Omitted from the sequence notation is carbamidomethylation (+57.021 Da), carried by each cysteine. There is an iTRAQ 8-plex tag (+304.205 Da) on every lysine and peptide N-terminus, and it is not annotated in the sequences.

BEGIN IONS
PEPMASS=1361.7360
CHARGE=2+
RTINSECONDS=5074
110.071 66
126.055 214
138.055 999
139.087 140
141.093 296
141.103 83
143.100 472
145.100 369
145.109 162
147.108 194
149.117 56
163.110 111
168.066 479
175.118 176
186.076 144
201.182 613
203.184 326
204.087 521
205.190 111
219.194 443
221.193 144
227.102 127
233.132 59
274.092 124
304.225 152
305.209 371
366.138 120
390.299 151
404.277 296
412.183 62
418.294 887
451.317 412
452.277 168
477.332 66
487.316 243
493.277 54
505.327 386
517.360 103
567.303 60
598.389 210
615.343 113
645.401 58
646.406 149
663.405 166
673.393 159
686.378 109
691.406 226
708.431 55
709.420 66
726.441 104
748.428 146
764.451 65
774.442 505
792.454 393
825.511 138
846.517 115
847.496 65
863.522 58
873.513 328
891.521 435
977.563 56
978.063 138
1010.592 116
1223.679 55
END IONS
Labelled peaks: 451.32 (y1), 598.39 (y2), 726.44 (y3), 825.51 (y4), 418.29 (b1), 505.33 (b2), 691.41 (b3), 792.45 (b4), 891.52 (b5), 708.43 (y3-H2O), 709.42 (y3-NH3), 487.32 (b2-H2O), 673.39 (b3-H2O), 774.44 (b4-H2O), 873.51 (b5-H2O), 390.30 (a1), 477.33 (a2), 663.41 (a3), 863.52 (a5), 412.18 (int PEGQ), 305.21 (intact tag)
Peptide: LSWTVPEGQFDSFVVQFK 99%
Precursor mass error: -2.0 ppm
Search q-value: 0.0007
From protein: Tenascin-X (TNXB, P22105)
Organism: Homo sapiens
Neutral mass: 2721.457 Da
Order not fixed by the main ion series: P6-V14

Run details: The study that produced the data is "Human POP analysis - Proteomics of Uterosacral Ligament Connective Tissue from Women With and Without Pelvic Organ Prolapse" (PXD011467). Organism(s): Homo sapiens. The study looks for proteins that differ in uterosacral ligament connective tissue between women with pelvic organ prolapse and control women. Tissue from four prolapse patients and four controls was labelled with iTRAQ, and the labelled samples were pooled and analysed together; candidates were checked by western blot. Recorded for this sample: material: uterosacral ligament connective tissue. Cleavage enzyme: trypsin. Data acquired on Q Exactive.